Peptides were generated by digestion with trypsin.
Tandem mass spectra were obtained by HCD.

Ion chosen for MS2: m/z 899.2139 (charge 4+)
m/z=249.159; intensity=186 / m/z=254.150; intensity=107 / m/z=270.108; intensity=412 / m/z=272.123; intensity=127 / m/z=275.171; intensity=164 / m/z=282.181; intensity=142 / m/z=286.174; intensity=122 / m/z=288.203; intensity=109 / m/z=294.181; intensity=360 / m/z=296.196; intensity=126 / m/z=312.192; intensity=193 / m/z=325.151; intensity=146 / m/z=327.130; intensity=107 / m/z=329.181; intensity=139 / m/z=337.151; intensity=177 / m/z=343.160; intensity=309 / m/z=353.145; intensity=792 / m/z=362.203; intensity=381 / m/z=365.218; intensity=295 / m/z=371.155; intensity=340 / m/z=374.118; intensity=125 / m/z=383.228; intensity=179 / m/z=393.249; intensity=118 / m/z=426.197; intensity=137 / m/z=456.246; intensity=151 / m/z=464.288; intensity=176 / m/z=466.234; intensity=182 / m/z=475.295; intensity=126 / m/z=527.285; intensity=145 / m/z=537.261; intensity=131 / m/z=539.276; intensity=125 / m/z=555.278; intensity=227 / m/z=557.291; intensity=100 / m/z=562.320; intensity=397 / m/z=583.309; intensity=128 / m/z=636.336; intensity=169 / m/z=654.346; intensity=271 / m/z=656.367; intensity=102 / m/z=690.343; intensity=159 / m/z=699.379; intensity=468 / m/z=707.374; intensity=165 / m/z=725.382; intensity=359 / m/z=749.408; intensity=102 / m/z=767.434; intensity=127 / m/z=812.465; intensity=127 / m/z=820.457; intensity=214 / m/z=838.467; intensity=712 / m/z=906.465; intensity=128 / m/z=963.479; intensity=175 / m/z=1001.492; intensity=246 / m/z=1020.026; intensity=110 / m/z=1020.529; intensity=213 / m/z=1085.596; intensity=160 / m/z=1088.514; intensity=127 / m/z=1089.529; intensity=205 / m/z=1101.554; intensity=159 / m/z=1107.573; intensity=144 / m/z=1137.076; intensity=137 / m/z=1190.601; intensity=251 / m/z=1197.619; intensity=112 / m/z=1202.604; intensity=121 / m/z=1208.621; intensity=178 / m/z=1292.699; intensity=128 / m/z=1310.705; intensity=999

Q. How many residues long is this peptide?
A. 35 residues.

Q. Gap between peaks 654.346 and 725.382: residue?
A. They sit 71.036 apart, and that matches alanine (A) (residue mass 71.037).

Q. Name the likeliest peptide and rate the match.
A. APITVGDAIPDGTLAYLDEENKPQSVSIHSLSAGK
Confidence: 99%
Close rivals: nothing close

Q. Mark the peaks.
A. y3+ (275.17) | y4+ (362.20) | y6+ (562.32) | y7+ (699.38) | y8+ (812.47) | y11+ (1085.60) | y13+ (1310.71) | y18++ (963.48) | y19++ (1020.03) | y20++ (1101.55) | y21++ (1137.08) | b3+ (282.18) | b4+ (383.23) | b7+ (654.35) | b8+ (725.38) | b9+ (838.47) | b12+ (1107.57) | b13+ (1208.62) | y13-H2O+ (1292.70) | b4-H2O+ (365.22) | b5-H2O+ (464.29) | b7-H2O+ (636.34) | b8-H2O+ (707.37) | b9-H2O+ (820.46) | b13-H2O+ (1190.60) | PDG internal (270.11) | VGD internal (272.12) | TLA internal (286.17) | PIT-H2O internal (294.18) | PIT internal (312.19) | LSAG internal (329.18) | VGDA internal (343.16) | PDGT internal (371.16) | DEE internal (374.12) | PDGTLA internal (555.28) | PITVGD internal (583.31) | y19++ 13C (1020.53)

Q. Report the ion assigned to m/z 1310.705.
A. Assignment for m/z 1310.705: y13+, i.e. the last 13 residues (PQSVSIHSLSAGK), charge 1+.